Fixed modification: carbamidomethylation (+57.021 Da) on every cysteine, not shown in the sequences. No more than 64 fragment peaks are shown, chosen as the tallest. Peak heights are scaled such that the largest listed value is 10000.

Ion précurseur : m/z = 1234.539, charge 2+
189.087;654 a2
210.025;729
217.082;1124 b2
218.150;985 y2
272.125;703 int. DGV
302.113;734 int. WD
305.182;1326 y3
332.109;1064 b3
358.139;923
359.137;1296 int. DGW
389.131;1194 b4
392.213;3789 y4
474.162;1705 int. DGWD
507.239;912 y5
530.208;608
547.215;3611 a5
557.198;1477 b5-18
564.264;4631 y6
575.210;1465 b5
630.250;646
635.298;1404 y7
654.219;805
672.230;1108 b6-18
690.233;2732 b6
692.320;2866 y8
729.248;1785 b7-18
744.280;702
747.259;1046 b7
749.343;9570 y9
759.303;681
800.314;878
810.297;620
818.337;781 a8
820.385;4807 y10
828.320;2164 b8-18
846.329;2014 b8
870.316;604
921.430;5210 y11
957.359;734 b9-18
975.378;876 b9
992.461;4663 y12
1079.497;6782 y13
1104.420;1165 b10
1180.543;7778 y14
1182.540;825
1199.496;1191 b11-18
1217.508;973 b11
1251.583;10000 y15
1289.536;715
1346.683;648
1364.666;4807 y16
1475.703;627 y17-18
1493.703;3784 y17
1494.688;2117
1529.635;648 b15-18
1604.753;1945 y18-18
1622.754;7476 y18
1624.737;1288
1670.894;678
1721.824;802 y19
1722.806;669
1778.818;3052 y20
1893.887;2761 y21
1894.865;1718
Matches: {"SEDGWDGVEELATSATAGGAGDSSAK": 0.99}
Formula: C100H154N28O45 | Calculated monoisotopic mass: 2467.0623 Da | Matched intensity: 89% | Source protein: Ribosomal protein L9 domain-containing protein (LtaPh_0802300, A0A640K9C0)

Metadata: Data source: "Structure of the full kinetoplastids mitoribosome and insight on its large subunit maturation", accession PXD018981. The study's record names Leishmania tarentolae and Trypanosoma cruzi cruzi. The protein sample was treated with trypsin for digestion. The measurements were made on Q Exactive.